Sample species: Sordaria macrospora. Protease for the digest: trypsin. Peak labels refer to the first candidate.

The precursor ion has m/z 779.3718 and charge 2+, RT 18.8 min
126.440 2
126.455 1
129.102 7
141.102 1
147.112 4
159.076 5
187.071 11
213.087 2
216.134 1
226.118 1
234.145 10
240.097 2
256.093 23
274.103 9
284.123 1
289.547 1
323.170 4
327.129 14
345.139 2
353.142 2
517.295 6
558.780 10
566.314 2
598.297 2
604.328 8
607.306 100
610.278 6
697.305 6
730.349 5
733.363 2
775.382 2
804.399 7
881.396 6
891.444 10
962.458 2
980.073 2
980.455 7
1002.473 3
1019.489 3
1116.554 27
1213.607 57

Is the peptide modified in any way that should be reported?
None.

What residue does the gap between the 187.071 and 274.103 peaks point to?
The spacing of 87.032 matches serine (S), whose residue mass is 87.032.

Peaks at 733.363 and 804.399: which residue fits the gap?
The interval measures 71.036 and matches alanine (A), residue mass 71.037.

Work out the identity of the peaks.
147.112  y1
234.145  y2
517.295  y5
604.328  y6
733.363  y7
804.399  y8
891.444  y9
1019.489  y10
1116.554  y11
558.780  y11++
1213.607  y12
607.306  y12++
187.071  b2
274.103  b3
345.139  b4
129.102  y1-H2O
216.134  y2-H2O
1002.473  y10-NH3
598.297  y12-H2O++
256.093  b3-H2O
327.129  b4-H2O
159.076  a2
226.118  internal PQ
323.170  internal PPQ
610.278  internal PPQSAE

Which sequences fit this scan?
DASAPPQSAESPSVSK (prob. 99%)

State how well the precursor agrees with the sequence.
Taking 779.3732 as the calculated m/z, the error equals -1.8 ppm.

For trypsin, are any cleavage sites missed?
No missed cleavages.

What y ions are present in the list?
y1, y2, y5, y6, y7, y8, y9, y10, y11 and y12.